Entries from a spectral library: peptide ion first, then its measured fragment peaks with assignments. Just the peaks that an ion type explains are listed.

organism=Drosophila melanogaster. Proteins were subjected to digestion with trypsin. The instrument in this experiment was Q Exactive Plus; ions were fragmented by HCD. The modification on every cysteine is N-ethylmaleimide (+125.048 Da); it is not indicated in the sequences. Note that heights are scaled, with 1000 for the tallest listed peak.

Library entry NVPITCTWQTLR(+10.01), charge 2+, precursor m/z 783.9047
183.150 696 <PI-CO internal>
185.128 135 <y1>
186.124 829 <a2>
211.144 404 <PI internal>
214.119 232 <b2>
311.172 53 <b3>
312.192 110 <PIT internal>
399.260 55 <y3>
527.318 45 <y4>
668.342 181 <y10-H2O^2>
677.348 1000 <y10^2>
713.398 97 <y5>
814.444 94 <y6>
1042.503 197 <y7>
1143.550 789 <y8>
1256.637 113 <y9>
1353.688 818 <y10>
Estimated confidence: 99%